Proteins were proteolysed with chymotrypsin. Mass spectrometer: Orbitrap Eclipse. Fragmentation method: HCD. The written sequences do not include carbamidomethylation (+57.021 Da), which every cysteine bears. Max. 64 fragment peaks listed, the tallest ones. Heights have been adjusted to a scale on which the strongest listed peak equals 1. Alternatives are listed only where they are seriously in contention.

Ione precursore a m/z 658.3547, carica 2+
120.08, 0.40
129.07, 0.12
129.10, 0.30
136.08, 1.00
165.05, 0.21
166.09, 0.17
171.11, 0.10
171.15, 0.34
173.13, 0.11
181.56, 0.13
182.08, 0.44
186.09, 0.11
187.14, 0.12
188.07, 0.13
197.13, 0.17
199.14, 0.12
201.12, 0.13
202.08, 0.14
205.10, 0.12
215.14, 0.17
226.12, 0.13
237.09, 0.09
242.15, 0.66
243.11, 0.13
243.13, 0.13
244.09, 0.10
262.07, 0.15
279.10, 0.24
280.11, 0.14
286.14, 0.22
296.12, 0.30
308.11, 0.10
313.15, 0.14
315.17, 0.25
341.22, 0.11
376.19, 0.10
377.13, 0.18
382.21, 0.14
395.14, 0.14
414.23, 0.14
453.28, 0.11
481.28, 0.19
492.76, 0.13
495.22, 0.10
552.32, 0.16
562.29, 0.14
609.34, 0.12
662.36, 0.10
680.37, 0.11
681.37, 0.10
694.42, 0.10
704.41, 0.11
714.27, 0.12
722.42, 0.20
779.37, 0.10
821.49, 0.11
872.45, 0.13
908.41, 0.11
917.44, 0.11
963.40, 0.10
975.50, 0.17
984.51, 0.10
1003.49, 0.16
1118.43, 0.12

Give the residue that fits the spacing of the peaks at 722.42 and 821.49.
The gap comes to 99.07. The residue that fits is valine (V), residue mass 99.07.

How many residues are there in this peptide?
A total of 15 residues.

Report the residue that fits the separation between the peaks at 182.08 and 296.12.
gap=114.04; residue=asparagine (N); residue mass=114.04

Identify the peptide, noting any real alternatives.
AGLVGGPGLVAGANY - 0.99

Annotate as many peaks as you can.
y1+ (182.08); y2+ (296.12); y5+ (495.22); y11+ (975.50); b2+ (129.07); b3+ (242.15); b4+ (341.22); b7+ (552.32); b8+ (609.34); b9+ (722.42); b10+ (821.49); y2-NH3+ (279.10); b9-H2O+ (704.41); a9+ (694.42); GAN internal (243.11); imm. Y (136.08)

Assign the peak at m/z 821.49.
Peak at m/z 821.49, assigned b10+: the first 10 residues (AGLVGGPGLV), charge 1+.

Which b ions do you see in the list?
b2, b3, b4, b7, b8, b9 and b10.